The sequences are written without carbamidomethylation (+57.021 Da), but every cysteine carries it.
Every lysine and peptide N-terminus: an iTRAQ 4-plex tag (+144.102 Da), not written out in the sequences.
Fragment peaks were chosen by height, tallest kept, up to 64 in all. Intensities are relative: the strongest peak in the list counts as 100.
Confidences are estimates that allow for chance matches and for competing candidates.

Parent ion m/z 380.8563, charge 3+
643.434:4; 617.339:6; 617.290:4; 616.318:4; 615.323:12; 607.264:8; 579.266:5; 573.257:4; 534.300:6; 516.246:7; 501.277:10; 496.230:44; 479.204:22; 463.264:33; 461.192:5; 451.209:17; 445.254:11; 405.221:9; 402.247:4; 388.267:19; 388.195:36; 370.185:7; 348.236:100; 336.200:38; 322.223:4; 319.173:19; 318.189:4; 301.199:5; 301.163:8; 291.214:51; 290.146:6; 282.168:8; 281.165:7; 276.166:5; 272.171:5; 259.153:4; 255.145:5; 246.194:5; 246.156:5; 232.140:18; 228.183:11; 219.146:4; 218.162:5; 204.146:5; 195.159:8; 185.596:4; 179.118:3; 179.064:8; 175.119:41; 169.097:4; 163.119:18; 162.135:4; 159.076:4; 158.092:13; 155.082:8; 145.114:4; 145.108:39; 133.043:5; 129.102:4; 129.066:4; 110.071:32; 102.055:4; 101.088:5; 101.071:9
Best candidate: SSCQADGK (secure)
Monoisotopic mass: 1139.5485 Da; Share of listed intensity explained: 44%; Cleavages seen: 7 of 7; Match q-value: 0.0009; Protein match: Zona pellucida sperm-binding protein 3 receptor (Zp3r, Q60736); Measured neutral mass: 1139.547 Da
Ions assigned:
291.21	y1 +K
348.24	y2 +G
463.26	y3 +D
534.30	y4 +A
232.14	b1 +S
319.17	b2 +S
479.20	b3 +C
607.26	b4 +Q
445.25	y3-H2O
301.16	b2-H2O
461.19	b3-H2O
204.15	a1
451.21	a3
579.27	a4
101.07	imm(Q)
133.04	imm(C(cam))
145.11	tag ion

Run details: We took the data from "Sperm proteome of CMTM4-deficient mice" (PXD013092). Taxonomy: Mus musculus. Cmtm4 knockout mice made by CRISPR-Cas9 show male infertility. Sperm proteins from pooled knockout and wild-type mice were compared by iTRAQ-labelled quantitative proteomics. The proteins were cleaved with trypsin. The mass spectrometer was Q Exactive.